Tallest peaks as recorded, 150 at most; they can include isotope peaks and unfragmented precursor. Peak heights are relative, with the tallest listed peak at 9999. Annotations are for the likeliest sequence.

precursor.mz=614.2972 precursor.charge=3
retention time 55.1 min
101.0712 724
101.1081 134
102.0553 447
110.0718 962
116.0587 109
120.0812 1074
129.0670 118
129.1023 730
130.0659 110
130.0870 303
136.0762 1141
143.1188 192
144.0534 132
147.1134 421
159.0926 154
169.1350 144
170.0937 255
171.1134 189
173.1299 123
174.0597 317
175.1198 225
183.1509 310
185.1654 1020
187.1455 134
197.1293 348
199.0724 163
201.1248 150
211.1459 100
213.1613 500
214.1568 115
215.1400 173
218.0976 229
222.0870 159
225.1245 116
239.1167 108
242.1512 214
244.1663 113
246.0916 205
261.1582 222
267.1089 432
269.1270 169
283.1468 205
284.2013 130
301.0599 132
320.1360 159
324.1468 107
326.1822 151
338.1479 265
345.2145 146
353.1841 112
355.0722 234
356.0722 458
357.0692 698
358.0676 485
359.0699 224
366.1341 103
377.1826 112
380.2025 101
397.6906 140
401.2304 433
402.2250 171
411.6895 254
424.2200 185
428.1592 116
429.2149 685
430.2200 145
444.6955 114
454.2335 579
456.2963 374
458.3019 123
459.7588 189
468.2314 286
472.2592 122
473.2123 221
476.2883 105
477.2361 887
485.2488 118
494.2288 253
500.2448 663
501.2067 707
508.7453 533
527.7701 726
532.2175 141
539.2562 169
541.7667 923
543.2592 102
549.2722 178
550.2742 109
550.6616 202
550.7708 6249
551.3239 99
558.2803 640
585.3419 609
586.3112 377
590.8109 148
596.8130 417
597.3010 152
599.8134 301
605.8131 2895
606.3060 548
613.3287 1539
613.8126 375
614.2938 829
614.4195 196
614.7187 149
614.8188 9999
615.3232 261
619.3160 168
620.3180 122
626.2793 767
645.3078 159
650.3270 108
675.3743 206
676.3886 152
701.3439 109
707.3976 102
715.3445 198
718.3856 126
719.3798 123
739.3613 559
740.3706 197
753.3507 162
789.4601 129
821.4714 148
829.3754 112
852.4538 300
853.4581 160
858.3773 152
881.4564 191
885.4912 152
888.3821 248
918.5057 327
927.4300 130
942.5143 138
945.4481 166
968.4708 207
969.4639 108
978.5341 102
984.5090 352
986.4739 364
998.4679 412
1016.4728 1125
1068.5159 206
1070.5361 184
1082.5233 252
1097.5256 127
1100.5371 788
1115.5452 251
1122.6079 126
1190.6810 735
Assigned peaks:
| m/z | ion |
|---|---|
| 147.1134 | y1 +K |
| 261.1582 | y2 +N |
| 424.2200 | y3 +Y |
| 539.2562 | y4 +D |
| 626.2793 | y5 +S |
| 739.3613 | y6 +I |
| 852.4538 | y7 +I |
| 1068.5159 | y9 +SE |
| 719.3798 | y12++ +QIQ |
| 246.0916 | b2 +NM |
| 532.2175 | b5 +GTQ |
| 645.3078 | b6 +I |
| 129.1023 | y1-H2O |
| 130.0870 | y1-NH3 |
| 218.0976 | a2 |
| 101.0712 | immonium Q |
| 101.1081 | immonium K |
| 102.0553 | immonium E |
| 136.0762 | immonium Y |
| 740.3706 | y6 M+1 |
| 853.4581 | y7 M+1 |
Putative peptide: NMGTQIQSEIISDYNK - 0.90
PTMs: none; Calculated monoisotopic mass: 1839.8673 Da; Error: +1.4 ppm; Bond coverage: 12 of 15; Protein match: Large ribosomal subunit protein mL53 (MRPL44, P19956); Precursor neutral mass: 1839.870 Da; Residues the ladder does not order: N1-M2, G3-T4, S8-E9

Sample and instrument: Species of origin: Saccharomyces cerevisiae. Experimental condition: material: mitochondria; genotype: fmp40 deletion; method: Orbitrap Exploris 480, DDA positive mode. The proteins had been digested by trypsin. Precursor fragmentation: HCD.